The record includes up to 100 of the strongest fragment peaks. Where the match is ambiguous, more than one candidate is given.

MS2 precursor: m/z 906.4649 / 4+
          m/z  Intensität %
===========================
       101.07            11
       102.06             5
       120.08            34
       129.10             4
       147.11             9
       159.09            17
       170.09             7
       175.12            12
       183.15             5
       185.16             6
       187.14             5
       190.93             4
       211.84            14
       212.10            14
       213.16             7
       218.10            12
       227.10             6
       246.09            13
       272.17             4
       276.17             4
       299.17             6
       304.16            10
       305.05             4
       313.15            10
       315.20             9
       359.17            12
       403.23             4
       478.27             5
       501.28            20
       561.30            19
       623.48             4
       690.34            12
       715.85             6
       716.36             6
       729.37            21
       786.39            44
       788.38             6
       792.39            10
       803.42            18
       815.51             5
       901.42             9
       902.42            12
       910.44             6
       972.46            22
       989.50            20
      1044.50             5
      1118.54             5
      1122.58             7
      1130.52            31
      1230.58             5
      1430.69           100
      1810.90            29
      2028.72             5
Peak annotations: y1 = 175.12, y2 = 304.16, y3 = 403.23, y5 = 561.30, y6 = 690.34, y7 = 803.42, y8 = 989.50, y9 = 1118.54, y12 = 1430.69, y12^2 = 715.85, b14^2 = 792.39, b16 = 1810.90, y7-NH3 = 786.39, a1 = 102.06, internal-LV-CO = 185.16, internal-PN = 212.10, internal-LV = 213.16, internal-LQG = 299.17, internal-PNT = 313.15, Q immonium = 101.07, F immonium = 120.08, W immonium = 159.09
Likeliest peptide: ETGEEKHVELQGVFVQIGLVPNTEWLEGTVER (highly likely, 90%)
Modifications: none | Monoisotopic mass: 3621.8315 Da | Precursor error: -0.3 ppm | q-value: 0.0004 | Source protein: NADH dehydrogenase (ahpF, P42974) | Protein positions: 424-455 | Organism: Bacillus subtilis | Measured neutral mass: 3621.830 Da

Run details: The material is from Bacillus subtilis subsp. subtilis str. 168. Sample conditions: strain: 168. Proteins were proteolysed with trypsin. Instrument: Q Exactive.